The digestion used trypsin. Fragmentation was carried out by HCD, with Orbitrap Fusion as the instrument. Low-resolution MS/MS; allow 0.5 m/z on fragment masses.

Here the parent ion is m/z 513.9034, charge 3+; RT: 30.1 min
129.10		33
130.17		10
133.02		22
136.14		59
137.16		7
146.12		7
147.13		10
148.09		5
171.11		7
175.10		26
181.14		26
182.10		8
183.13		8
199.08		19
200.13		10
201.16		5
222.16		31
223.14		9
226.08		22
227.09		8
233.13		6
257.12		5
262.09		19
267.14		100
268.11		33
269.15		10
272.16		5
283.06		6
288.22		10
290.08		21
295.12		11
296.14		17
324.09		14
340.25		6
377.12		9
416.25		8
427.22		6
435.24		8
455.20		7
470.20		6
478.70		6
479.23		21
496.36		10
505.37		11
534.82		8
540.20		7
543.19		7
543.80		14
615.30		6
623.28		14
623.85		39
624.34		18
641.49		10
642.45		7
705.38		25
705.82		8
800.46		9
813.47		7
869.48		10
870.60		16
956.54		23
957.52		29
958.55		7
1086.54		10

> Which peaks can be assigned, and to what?
175.10 y1; 288.22 y2; 416.25 y3; 257.12 y4^2+; 641.49 y5; 869.48 y8; 435.24 y8^2+; 956.54 y9; 479.23 y9^2+; 543.19 y10^2+; 295.12 b2; 455.20 b3; 496.36 y4-NH3; 624.34 y5-NH3; 505.37 b9-H2O^2+; 267.14 a2; 427.22 a3; 623.28 y11^2+ or y5-H2O; 136.14 imm Y

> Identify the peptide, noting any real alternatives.
#1 MYC(+57.02)ESGGNKPQLR | firm, 99%

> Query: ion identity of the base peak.
The peak at m/z 267.14 comes from a2, that is, the first 2 residues (MY), charge 1+, minus CO.

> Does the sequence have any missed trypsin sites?
It has none.

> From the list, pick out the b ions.
b2 and b3.

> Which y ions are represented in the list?
y1, y2, y3, y4, y5, y8, y9 and y10.